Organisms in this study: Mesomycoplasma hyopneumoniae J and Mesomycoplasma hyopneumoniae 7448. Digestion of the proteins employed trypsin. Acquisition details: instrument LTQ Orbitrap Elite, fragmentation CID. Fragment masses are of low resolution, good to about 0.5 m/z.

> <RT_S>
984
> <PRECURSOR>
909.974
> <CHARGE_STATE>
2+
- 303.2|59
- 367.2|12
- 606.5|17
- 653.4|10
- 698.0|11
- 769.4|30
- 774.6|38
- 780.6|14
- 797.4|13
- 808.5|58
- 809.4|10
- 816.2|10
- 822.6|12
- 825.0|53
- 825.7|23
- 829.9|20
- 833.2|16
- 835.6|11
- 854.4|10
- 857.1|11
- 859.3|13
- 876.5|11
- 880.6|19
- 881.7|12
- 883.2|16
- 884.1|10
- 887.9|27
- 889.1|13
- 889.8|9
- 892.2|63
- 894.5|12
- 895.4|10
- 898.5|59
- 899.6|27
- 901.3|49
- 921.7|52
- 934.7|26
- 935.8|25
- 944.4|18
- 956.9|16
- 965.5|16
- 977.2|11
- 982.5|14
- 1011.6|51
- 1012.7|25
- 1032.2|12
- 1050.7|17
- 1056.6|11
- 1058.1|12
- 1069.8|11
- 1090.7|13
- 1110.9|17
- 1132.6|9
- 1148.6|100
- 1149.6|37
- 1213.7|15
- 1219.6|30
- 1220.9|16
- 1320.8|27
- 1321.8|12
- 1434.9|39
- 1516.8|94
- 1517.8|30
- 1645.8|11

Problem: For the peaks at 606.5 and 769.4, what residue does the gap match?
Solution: They sit 162.9 apart, and that matches tyrosine (Y) (residue mass 163.1).

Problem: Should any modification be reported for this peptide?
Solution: No reportable modification.

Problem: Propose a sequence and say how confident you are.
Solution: GITINTAHIEYSTDKR, 0.99

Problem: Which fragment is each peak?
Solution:
| m/z | ion |
|---|---|
| 303.2 | y2 |
| 367.2 | b4-18 |
| 606.5 | y5 |
| 653.4 | b7-18 |
| 769.4 | y6 |
| 774.6 | y13^2 |
| 808.5 | b8 |
| 809.4 | b8 iso1 |
| 825.0 | y14^2 |
| 880.6 | y7-18 |
| 898.5 | y7 |
| 899.6 | y7 iso1 |
| 901.3 | p-18^2 |
| 921.7 | b9 |
| 1011.6 | y8 |
| 1012.7 | y8 iso1 |
| 1050.7 | b10 |
| 1148.6 | y9 |
| 1149.6 | y9 iso1 |
| 1213.7 | b11 |
| 1219.6 | y10 |
| 1320.8 | y11 |
| 1321.8 | y11 iso1 |
| 1434.9 | y12 |
| 1516.8 | b14 |
| 1517.8 | b14 iso1 |

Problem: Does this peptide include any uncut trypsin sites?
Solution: It contains 1, located after K15.

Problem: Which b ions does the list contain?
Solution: b8, b9, b10, b11 and b14.

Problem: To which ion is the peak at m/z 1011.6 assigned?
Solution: The annotation at m/z 1011.6 is y8, which stands for the last 8 residues (IEYSTDKR), charge 1+.

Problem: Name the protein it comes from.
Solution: Elongation factor Tu (tuf, Q4A9G1, Mesomycoplasma hyopneumoniae), residues 66 to 81.